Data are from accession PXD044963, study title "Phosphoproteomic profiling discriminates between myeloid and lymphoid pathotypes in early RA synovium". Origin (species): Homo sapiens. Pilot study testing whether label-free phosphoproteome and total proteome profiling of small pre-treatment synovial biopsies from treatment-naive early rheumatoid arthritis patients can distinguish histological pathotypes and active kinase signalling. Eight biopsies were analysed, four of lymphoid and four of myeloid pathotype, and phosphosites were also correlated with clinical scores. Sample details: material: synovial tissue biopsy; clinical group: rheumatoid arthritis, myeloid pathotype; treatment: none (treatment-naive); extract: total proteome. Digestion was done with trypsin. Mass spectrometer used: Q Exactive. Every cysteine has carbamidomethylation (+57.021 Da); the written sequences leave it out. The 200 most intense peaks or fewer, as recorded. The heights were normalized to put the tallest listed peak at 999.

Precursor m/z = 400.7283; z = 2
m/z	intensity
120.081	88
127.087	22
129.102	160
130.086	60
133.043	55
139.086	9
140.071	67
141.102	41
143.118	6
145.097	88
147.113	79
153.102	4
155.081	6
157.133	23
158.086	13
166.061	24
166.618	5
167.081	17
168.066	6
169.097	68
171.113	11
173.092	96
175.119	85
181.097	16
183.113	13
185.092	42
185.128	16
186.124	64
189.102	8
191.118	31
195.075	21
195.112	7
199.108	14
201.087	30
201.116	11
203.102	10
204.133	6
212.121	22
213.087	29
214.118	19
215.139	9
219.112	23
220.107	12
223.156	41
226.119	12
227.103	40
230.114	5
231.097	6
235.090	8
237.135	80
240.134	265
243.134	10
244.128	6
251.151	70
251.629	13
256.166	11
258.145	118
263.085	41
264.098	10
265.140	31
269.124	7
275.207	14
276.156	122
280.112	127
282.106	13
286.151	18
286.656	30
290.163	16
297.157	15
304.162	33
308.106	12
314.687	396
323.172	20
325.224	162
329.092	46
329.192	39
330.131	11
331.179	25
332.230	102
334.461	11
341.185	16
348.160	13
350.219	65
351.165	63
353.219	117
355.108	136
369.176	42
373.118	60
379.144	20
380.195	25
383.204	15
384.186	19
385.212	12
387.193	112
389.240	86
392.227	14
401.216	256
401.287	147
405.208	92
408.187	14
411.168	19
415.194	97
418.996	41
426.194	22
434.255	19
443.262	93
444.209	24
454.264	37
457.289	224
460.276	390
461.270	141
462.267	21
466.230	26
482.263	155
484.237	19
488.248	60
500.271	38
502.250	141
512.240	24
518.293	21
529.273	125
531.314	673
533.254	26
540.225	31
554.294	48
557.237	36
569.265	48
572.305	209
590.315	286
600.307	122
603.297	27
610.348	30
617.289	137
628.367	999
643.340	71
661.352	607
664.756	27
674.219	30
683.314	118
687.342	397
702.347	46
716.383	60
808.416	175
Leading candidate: ATPAAIEK
ID confidence: 0.99
Modified residues: none
Elemental formula: C35H61N9O12
Mass error: -2.4 ppm
Precursor neutral mass: 799.442 Da
Order taken from the database: A1-T2
Marked peaks: 628.367: y6; 531.314: y5; 314.687: y6^2+; 460.276: y4; 240.134: PAA internal; 129.102: y1-H2O; 482.263: PAAIE internal; 276.156: y2; 258.145: y2-H2O; 353.219: PAAI internal; 173.092: b2; 145.097: a2; 389.240: y3; 147.113: y1; 130.086: y1-NH3; 323.172: b4-H2O; 341.185: b4; 256.166: AAI internal; 155.081: b2-H2O